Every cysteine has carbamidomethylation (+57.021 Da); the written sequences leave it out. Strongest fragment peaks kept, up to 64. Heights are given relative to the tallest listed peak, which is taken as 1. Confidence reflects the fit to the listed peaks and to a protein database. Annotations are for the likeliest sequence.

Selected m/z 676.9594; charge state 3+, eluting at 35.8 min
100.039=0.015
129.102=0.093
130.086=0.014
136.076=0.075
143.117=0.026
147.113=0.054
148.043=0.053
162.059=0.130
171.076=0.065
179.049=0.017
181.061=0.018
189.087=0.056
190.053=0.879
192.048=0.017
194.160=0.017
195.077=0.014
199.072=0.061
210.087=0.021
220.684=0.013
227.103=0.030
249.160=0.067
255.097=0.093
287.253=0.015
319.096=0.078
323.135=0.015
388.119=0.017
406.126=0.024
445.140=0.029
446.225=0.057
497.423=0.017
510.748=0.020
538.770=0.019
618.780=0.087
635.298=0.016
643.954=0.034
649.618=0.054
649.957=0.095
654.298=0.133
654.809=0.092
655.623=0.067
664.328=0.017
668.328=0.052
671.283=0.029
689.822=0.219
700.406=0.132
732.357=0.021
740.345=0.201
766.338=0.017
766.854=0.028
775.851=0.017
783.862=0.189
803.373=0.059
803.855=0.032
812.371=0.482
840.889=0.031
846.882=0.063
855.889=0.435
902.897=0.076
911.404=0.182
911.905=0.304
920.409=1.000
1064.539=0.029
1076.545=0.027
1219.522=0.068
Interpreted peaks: a1 = 162.059, ST-H2O internal = 171.076, y1 = 179.049, ST internal = 189.087, b1 = 190.053, b2-CH4SO = 255.097, b2 = 319.096, b3-H2O = 388.119, b3 = 406.126, b4-H2O = 445.140, y7++ = 446.225, y8++ = 510.748, y10++ = 618.780, y11++ = 654.298, prec-CH4SO+++ = 655.623, prec-NH3+++ = 671.283, y12++ = 689.822, y13++ = 740.345, y14++ = 783.862, y15-NH3++ = 803.855, y15++ = 812.371, y16-H2O++ = 846.882, y16++ = 855.889, y17-H2O++ = 911.404, y17-H2O++ isotope = 911.905, y17++ = 920.409
Assignment: (ac)-M(ox)ESGSTAASEEARSLREC (near certain)
Chemical formula: C77H129N25O35S2; Matched intensity: 76%; Species: Homo sapiens

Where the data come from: The sample analysed here came from Homo sapiens. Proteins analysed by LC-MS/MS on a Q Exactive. The sample: method: Q Exactive, LC-MS/MS. Frag. method: HCD.